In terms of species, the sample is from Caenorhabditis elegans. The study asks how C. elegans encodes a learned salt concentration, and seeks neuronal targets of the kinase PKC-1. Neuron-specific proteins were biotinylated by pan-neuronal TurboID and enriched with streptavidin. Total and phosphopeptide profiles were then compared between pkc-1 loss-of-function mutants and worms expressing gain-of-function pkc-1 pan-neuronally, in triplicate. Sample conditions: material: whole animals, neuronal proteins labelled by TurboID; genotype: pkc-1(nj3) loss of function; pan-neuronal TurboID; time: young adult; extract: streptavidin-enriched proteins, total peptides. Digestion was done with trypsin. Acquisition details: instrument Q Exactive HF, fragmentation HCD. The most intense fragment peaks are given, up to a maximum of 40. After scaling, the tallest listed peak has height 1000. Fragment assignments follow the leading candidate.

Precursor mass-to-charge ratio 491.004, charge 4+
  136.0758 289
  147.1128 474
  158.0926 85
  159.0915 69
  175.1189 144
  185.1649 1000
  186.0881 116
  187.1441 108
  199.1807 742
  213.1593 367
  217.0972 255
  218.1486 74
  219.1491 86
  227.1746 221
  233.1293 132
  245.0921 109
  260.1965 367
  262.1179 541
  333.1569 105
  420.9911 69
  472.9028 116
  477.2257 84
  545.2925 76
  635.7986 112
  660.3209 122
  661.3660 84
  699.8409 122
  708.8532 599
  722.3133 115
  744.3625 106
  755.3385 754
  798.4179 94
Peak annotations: 185.1649 is a2; 708.8532 is y11 2+; 262.1179 is FN internal; 147.1128 is y1; 260.1965 is y2; 213.1593 is b2; 136.0758 is immonium Y; 660.3209 is y10 2+; 699.8409 is y11-H2O 2+; 186.0881 is NA internal; 472.9028 is y11 3+; 744.3625 is y12 2+; 333.1569 is FNA internal; 798.4179 is y6; 158.0926 is NA-CO internal; 661.3660 is y5
Suggested sequence: IVFNAPYDDKHTYHIK
Confidence: confident, 99%
Runners-up: nothing close
Modifications: none
Bonds covered: 8 of 15